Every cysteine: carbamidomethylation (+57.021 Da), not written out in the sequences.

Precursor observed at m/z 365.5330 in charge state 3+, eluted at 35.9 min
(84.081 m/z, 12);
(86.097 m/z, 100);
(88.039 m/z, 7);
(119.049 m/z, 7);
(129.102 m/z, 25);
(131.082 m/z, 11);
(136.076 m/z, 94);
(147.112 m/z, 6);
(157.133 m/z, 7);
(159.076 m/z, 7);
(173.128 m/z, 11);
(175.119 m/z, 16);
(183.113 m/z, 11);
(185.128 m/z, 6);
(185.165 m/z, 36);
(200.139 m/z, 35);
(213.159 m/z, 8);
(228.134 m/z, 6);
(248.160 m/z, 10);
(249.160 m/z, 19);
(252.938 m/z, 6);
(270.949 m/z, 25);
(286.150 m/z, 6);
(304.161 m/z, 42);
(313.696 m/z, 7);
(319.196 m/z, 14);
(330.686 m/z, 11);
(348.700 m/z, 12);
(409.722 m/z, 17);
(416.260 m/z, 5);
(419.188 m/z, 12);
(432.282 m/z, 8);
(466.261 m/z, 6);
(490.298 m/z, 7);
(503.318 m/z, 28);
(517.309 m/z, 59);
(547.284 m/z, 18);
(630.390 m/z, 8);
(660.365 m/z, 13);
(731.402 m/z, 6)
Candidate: YLSALKDER
Confidence: 99%
Theoretical neutral mass: 1093.5768 Da
Precursor mass error: +0.4 ppm
Observed mass: 1093.577 Da
Order taken from the database: none
Interpreted peaks:
| m/z | ion |
|---|---|
| 84.081 | Imm-K-NH3 |
| 86.097 | Imm-L/I |
| 88.039 | Imm-D |
| 131.082 | int(SA-CO) |
| 136.076 | Imm-Y |
| 157.133 | int(AL-CO) |
| 159.076 | int(SA) |
| 175.119 | y(1) |
| 185.128 | int(AL) |
| 249.160 | a(2) |
| 286.150 | y(2)-H2O |
| 304.161 | y(2) |
| 330.686 | y(5)++ |
| 409.722 | y(7)++ |
| 419.188 | y(3) |
| 466.261 | y(8)++ |
| 547.284 | y(4) |
| 660.365 | y(5) |
| 731.402 | y(6) |

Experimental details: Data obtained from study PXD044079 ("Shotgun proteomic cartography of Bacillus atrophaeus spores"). Sample source (organism): Bacillus atrophaeus ATCC 9372. The proteins underwent trypsin digestion. Instrument used: Q Exactive HF.